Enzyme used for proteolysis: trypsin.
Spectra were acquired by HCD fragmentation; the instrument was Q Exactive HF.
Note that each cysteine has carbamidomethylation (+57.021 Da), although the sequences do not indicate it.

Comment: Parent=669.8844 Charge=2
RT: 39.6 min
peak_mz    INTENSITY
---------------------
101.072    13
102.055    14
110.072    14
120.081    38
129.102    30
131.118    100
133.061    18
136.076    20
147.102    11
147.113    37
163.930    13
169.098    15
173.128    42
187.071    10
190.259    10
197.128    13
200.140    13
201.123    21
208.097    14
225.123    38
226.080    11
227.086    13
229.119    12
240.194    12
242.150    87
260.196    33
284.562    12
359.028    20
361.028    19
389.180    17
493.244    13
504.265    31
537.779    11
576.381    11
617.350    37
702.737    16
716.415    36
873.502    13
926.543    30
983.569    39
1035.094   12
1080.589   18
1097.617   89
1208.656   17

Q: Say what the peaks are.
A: {"147.113": "y1 +K", "260.196": "y2 +I", "504.265": "y4 +DE", "617.350": "y5 +I", "716.415": "y6 +V", "926.543": "y8 +PI", "983.569": "y9 +G", "1097.617": "y10 +N", "242.150": "b2 +LQ", "129.102": "y1-H2O", "1080.589": "y10-NH3", "1208.656": "y11-NH3", "225.123": "b2-NH3", "493.244": "b5-NH3", "201.123": "ID-CO internal", "229.119": "ID internal", "101.072": "imm(Q)", "102.055": "imm(E)"}

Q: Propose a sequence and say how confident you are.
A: LQNGPIVIDEIK
Match confidence: 99%

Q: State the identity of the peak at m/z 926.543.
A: m/z 926.543 is y8: the last 8 residues (PIVIDEIK), charge 1+.

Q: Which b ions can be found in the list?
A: b2.